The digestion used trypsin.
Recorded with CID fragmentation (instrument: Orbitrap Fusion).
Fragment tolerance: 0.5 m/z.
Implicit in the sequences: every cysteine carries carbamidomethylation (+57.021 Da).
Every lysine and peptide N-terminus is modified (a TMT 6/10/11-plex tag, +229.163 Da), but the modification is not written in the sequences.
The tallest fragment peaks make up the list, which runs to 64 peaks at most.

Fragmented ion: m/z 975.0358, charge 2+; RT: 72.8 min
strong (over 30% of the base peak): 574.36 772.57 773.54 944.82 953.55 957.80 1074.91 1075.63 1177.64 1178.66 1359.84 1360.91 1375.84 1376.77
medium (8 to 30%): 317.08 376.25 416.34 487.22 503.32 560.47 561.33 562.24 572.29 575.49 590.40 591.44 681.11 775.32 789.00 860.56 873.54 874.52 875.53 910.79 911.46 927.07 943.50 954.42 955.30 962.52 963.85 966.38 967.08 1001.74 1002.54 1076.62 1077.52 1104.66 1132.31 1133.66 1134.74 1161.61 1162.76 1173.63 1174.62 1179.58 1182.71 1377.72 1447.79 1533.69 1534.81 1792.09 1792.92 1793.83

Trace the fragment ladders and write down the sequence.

With a charge of 2+, the precursor at m/z 975.0358 amounts to 1948.057 Da as a neutral molecule.

y-ion series, C-terminus onward, starting at 19.018 (water plus a proton):
y1 376.25: +357.23 = K(+229.16)
y3 574.36: +198.11 = possibly P + T, or V + V (order not shown)
y5 772.57: +198.21 = possibly P + T, or V + V (order not shown)
y6 873.54: +100.97 = T
y8 1074.91: +201.37 = possibly N + S (order not shown)
y9 1161.61: +86.70 = S
y11 1359.84: +198.23 = possibly P + T, or V + V (order not shown)
y13 1533.69: +173.85 = maybe S + S
The whole peptide (MH+) lies 415.37 above the last y ion, matching possibly W, or A + D, or E + G, or S + V, after taking off the terminal +229.16 (order not shown)

b series read N-terminus first; origin at a proton (1.007):
b1 317.08: +316.07 = S with the terminal +229.16
b2 416.34: +99.26 = V
b3 503.32: +86.98 = S
b4 590.40: +87.08 = S
b? 962.52: +372.12 = maybe W + W
b? 1177.64: +215.12 = possibly N + T, or Q + S (order not shown)
b? 1375.84: +198.20 = possibly P + T, or V + V (order not shown)
From the end of the b ladder to the whole peptide (MH+, less water): 555.21 = a gap, left open

Joining the ladders at b 962.52 and y 1074.91: 87.36 = S
Joining the ladders at b 962.52 and y 873.54: 114.01 = N

Putting the steps together: SVSS[gap 198.23]SSNT[gap 198.20][gap 198.11]K. This is not a full sequence.

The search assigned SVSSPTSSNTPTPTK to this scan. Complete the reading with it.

198.23 Da is PT, whose residues add up to 198.100.
198.20 Da is PT, whose residues add up to 198.100.
198.11 Da is PT, whose residues add up to 198.100.
Calculated mass 1948.052 Da; observed 1948.057 Da.

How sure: 99%
Labelled peaks:
376.25,y1 +K
574.36,y3 +PT
772.57,y5 +PT
873.54,y6 +T
1074.91,y8 +SN
1161.61,y9 +S
1359.84,y11 +PT
1533.69,y13 +SS
317.08,b1 +S
416.34,b2 +V
503.32,b3 +S
590.40,b4 +S
962.52,b8
1177.64,b10 +NT
1375.84,b12 +PT
572.29,b4-H2O
966.38,precursor-H2O²⁺
575.49,y3 isotope
1162.76,y9 isotope
1360.91,y11 isotope
1376.77,b12 isotope